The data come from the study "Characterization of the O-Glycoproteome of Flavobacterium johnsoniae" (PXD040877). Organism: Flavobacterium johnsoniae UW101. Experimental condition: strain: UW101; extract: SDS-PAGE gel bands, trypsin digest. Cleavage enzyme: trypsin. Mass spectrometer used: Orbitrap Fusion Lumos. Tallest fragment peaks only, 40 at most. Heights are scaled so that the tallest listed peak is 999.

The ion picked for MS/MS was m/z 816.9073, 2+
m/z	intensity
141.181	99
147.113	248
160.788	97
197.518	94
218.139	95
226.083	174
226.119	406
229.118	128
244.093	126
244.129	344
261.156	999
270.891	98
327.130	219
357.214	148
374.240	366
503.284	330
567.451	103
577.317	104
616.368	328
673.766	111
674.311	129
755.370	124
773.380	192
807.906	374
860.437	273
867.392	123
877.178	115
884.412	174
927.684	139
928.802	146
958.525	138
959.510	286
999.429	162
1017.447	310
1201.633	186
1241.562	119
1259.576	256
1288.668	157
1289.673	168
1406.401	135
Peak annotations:
ion	m/z
y2	261.156
p-18^2	807.906
y3	374.240
y2-17	244.129
y4	503.284
y5	616.368
b9	1017.447
y8	959.510
y7	860.437
b11	1259.576
y1	147.113
b3-18	327.130
b7	773.380
y10	1201.633
b2-18	226.083
b8-18	884.412
y11+i	1289.673
b9-18	999.429
y11	1288.668
y3-17	357.214
b6	674.311
int. VQ[Deamidated]	229.118
b2	244.093
b7-18	755.370
b11-18	1241.562
Best match: ENTSNKVQ[Deamidated]DIEINK [confident]
Monoisotopic mass: 1631.8002 Da | Mass error: -0.1 ppm | Explained intensity: 76% | Backbone bonds with an ion: 10 of 13 | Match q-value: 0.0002 | Organism: Flavobacterium johnsoniae | Observed mass: 1631.800 Da | Order taken from the database: E1-N2, N5-K6, Q8-D9